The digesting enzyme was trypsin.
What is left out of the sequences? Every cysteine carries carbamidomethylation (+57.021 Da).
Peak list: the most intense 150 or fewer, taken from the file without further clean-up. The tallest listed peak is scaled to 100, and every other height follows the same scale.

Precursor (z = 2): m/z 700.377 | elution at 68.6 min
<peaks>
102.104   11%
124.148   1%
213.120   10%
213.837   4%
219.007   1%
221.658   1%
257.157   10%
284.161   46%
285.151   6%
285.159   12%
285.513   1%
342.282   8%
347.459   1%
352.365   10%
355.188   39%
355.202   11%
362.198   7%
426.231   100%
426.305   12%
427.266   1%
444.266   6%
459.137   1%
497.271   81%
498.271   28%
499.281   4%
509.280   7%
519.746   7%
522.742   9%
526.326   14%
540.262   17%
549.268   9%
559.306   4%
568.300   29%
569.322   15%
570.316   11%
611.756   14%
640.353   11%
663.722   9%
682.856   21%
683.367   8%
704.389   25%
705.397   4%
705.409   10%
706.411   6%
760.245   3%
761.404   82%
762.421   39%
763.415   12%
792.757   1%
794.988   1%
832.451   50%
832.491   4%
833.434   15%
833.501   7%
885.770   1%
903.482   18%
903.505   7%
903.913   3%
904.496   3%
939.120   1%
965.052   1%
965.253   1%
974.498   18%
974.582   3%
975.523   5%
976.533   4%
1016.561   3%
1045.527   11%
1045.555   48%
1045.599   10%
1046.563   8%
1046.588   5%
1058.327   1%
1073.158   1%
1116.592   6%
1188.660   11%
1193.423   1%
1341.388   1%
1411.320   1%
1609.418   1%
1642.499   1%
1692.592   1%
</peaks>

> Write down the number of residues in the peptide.
A total of 14 residues.

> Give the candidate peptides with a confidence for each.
{"(ac)-AVAAAAAAGPVFWR": "99%"}

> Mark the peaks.
b(2) (213.120); b(3) (284.161); b(4) (355.202); b(5) (426.231); b(6) (497.271); b(6) 13C (498.271); b(7) (568.300); y(5) (704.389); y(5) 13C (705.397); y(6) (761.404); y(7) (832.451); y(8) (903.482); y(10) (1045.555); y(10) 13C (1046.563); y(11) (1116.592)

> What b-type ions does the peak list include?
b2, b3, b4, b5, b6 and b7.

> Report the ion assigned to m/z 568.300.
The ion observed at m/z 568.300 is b(7). It represents the first 7 residues (AVAAAAA), charge 1+.

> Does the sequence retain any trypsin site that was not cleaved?
No site was missed.